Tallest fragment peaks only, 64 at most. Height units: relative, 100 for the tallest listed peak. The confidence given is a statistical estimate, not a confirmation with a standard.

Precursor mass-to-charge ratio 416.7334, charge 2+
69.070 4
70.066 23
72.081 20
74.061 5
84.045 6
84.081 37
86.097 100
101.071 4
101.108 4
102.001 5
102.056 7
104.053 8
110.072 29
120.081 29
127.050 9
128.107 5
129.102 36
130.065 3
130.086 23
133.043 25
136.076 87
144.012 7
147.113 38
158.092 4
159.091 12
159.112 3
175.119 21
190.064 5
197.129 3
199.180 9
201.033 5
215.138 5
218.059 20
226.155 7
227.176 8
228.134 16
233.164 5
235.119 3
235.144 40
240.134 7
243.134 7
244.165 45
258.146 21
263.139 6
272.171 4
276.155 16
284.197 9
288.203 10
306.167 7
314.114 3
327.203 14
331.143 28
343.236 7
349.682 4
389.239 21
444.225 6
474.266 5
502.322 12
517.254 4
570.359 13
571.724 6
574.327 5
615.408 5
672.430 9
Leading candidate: C(cam)GILLEK (confidence 0.95)
Modifications: carbamidomethylation on C1 | Elemental formula: C36H65N9O11S | Monoisotopic mass: 831.4524 Da | Bonds covered: 6 of 6 | Residues whose order the peaks leave open: none
Fragment assignments:
- L/I immonium, 86.097
- y1, 147.113
- K-NH3 immonium, 84.081
- y1-H2O, 129.102
- b3, 331.143
- a1, 133.043
- y1-NH3, 130.086
- y3, 389.239
- y2-H2O, 258.146
- b2, 218.059
- y2, 276.155
- y4, 502.322
- internal GIL, 284.197
- y6, 672.430
- E immonium, 102.056
- b4, 444.225
- E-H2O immonium, 84.045
- a2, 190.064
- y5, 615.408
- K immonium, 101.108

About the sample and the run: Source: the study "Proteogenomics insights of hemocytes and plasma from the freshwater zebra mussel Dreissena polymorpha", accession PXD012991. The sample derives from Dreissena polymorpha. Protein cleavage by trypsin. What were the spectra measured on? Q Exactive.